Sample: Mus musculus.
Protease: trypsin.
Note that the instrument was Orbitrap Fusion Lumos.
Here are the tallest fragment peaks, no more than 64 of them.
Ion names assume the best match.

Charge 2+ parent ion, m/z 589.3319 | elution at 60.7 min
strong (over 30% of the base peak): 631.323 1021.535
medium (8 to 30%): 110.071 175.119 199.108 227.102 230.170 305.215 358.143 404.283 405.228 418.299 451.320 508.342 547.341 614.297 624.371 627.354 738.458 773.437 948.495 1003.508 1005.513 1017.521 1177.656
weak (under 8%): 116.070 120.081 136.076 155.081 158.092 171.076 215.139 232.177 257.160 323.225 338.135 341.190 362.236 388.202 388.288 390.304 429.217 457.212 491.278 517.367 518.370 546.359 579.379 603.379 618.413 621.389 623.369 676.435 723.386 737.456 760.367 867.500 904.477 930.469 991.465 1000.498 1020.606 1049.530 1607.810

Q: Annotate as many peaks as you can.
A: y1-NH3 at 158.092; y1 at 175.119; y2-NH3 at 257.160; intact tag at 305.215; internal PEM at 358.143; y3-NH3 at 388.202; a1 at 390.304; y3 at 405.228; b1 at 418.299; internal PEMV at 457.212; b2 at 547.341; y5-NH3 at 614.297; y5 at 631.323; y6 at 760.367; b4 at 773.437; b5 at 904.477; p at 1177.656

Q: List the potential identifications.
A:
1. [+304.2071]-LEPEMVR (95%)

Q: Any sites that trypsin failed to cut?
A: No missed sites.

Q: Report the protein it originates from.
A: NGFI-A-binding protein 2 (Nab2, Q61127), residues 237 to 243.

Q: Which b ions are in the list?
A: b1, b2, b4 and b5.